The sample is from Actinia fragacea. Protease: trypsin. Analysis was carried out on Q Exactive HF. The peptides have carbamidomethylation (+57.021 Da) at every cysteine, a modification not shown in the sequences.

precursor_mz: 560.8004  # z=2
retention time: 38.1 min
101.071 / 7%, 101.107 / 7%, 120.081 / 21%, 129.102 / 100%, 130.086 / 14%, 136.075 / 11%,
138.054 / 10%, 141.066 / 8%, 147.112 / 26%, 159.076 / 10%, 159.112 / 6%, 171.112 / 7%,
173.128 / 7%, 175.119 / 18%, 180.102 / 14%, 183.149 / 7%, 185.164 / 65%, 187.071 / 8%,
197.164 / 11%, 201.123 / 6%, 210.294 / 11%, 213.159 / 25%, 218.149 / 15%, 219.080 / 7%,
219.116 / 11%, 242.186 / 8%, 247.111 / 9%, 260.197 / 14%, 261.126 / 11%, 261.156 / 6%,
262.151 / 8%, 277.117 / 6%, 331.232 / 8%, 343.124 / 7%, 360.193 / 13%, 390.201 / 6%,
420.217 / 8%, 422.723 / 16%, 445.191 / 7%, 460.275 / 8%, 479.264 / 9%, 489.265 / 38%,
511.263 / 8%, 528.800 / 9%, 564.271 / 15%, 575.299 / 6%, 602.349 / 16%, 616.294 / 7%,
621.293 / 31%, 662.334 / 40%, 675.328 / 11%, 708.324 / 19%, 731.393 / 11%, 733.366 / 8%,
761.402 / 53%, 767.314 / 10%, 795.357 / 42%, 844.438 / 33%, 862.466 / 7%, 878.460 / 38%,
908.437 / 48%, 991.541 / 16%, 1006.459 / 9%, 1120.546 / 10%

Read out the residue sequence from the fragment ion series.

The neutral mass of the precursor (m/z 560.8004, 2+) is 1119.586 Da.

y series, read from the C-terminus, starting from water plus a proton (19.018):
y1 147.112: +128.094 = K
y2 218.149: +71.037 = A
y3 331.232: +113.083 = L/I
y4 460.275: +129.043 = E
y5 575.299: +115.024 = D
y6 662.334: +87.035 = S
y7 761.402: +99.068 = V
y8 908.437: +147.035 = M(+15.99)
Delta (MH+ - last y): 212.16 = tentatively L/I + V, order unknown

b ladder (N-terminus first), start = proton (1.007):
b2 213.159: +212.152 = tentatively L/I + V, order unknown
b3 360.193: +147.034 = M(+15.99)

Result: <212.152>M[Oxidation]VSDELAK, incomplete where a mass is shown. Mass does not tell L from I, so L stands for either.

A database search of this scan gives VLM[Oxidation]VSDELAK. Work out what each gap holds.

Gap 212.152 -> VL (212.152)
Whole peptide: calculated 1119.585 Da, measured 1119.586.

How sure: 0.99
Annotation:
* 147.112 = y1+ +K
* 218.149 = y2+ +A
* 331.232 = y3+ +L
* 460.275 = y4+ +E
* 575.299 = y5+ +D
* 662.334 = y6+ +S
* 761.402 = y7+ +V
* 908.437 = y8+ +M[Oxidation]
* 511.263 = y9++ +L
* 213.159 = b2+ +VL
* 360.193 = b3+ +M[Oxidation]
* 129.102 = y1-H2O+
* 130.086 = y1-NH3+
* 201.123 = y2-NH3+
* 844.438 = y8-CH4SO+
* 479.264 = y9-CH4SO++
* 185.164 = a2+
* 528.800 = precursor-CH4SO++
* 445.191 = internal SDEL
* 101.107 = K immonium
Probably mixed in: KLFELPSSAK (2+), giving b2+ 242.186, y5+ 489.265, y6+ 602.349, y7+ 731.393, y8+ 878.460, y9+ 991.541